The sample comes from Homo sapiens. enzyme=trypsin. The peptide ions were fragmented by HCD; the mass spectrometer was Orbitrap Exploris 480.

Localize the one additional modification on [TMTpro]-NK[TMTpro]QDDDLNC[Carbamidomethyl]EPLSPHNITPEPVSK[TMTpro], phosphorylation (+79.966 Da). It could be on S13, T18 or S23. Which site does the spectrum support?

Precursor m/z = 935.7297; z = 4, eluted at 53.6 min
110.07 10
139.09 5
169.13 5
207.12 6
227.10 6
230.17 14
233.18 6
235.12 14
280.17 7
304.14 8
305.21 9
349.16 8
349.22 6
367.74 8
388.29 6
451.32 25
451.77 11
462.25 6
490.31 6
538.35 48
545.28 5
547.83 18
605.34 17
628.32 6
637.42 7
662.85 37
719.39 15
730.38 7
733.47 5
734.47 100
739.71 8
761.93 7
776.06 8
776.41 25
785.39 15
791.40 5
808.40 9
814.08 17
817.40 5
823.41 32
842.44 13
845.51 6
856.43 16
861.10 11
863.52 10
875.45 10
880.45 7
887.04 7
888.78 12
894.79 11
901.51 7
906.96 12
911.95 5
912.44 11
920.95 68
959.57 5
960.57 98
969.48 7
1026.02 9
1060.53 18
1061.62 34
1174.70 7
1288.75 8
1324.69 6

Site = S13; peptide = [TMTpro]-NK[TMTpro]QDDDLNC[Carbamidomethyl]EPLS[Phospho]PHNITPEPVSK[TMTpro]. A modification at S13 accounts for y7 at 1061.62, y8 at 1174.70 and y9 at 1288.75, whereas one at T18 does not. The signal assigned to y2 at 538.35, y4 at 734.47 and y6 at 960.57 is compatible with S13 and not with S23.

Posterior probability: 99%
Fragment annotation: 110.07 [Imm-H], 207.12 [internal PH-CO], 227.10 [internal EP], 235.12 [internal PH], 305.21 [intact tag], 349.16 [internal PHN], 367.74 [y4 2+], 451.32 [y1], 462.25 [internal PHNI], 490.31 [b3 2+], 538.35 [y2], 547.83 [b4 2+], 605.34 [b5 2+], 637.42 [y3], 662.85 [b6 2+], 719.39 [b7 2+], 734.47 [y4], 761.93 [y11 2+], 776.41 [b8 2+], 845.51 [y5-H2O], 856.43 [b9 2+], 863.52 [y5], 901.51 [y14-H3PO4 2+], 911.95 [b10-H2O 2+], 912.44 [b10-NH3 2+], 920.95 [b10 2+], 960.57 [y6], 969.48 [b11 2+], 1026.02 [b12 2+], 1060.53 [b13-H3PO4 2+], 1061.62 [y7], 1174.70 [y8], 1288.75 [y9], 1324.69 [b6]